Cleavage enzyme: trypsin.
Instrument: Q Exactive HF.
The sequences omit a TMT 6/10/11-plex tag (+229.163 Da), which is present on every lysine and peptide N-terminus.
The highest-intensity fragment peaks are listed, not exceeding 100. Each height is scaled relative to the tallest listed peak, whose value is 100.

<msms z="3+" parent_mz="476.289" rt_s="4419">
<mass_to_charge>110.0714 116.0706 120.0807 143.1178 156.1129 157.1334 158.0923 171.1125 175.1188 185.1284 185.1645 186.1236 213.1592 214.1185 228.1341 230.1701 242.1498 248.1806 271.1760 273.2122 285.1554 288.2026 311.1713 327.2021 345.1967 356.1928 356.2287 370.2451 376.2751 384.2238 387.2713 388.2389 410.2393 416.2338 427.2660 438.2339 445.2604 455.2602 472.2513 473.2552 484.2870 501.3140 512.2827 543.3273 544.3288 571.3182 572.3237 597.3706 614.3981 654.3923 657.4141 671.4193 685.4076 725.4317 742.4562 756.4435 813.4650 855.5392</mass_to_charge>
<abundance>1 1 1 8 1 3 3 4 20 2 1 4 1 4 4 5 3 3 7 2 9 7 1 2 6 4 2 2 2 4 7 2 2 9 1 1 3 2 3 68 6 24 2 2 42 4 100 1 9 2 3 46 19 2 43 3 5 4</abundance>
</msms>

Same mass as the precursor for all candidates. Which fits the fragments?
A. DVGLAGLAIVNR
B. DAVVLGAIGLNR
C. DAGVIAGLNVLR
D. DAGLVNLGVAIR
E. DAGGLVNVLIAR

Option C, DAGVIAGLNVLR. Matched b and y ions per candidate: 5 for A, 3 for B, 15 for C, 7 for D and 4 for E.

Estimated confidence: 0.99
Assignments: 143.1178 [int. GL-CO], 157.1334 [int. IA-CO], 158.0923 [y_1-NH3], 171.1125 [int. GL], 175.1188 [y_1], 185.1284 [int. IA], 185.1645 [int. VI-CO], 186.1236 [int. NV-CO], 213.1592 [int. VI], 214.1185 [int. NV], 228.1341 [int. LN], 230.1701 [whole tag], 242.1498 [int. IAG], 271.1760 [y_2-NH3], 285.1554 [int. GLN], 288.2026 [y_2], 327.2021 [int. LNV], 345.1967 [b_1], 356.1928 [int. AGLN], 370.2451 [y_3-NH3], 384.2238 [int. GLNV], 387.2713 [y_3], 388.2389 [a_2], 416.2338 [b_2], 445.2604 [a_3], 473.2552 [b_3], 484.2870 [y_4-NH3], 501.3140 [y_4], 544.3288 [a_4], 572.3237 [b_4], 597.3706 [y_5-NH3], 614.3981 [y_5], 654.3923 [y_6-NH3], 657.4141 [a_5], 671.4193 [y_6], 685.4076 [b_5], 725.4317 [y_7-NH3], 742.4562 [y_7], 756.4435 [b_6], 813.4650 [b_7], 855.5392 [y_8]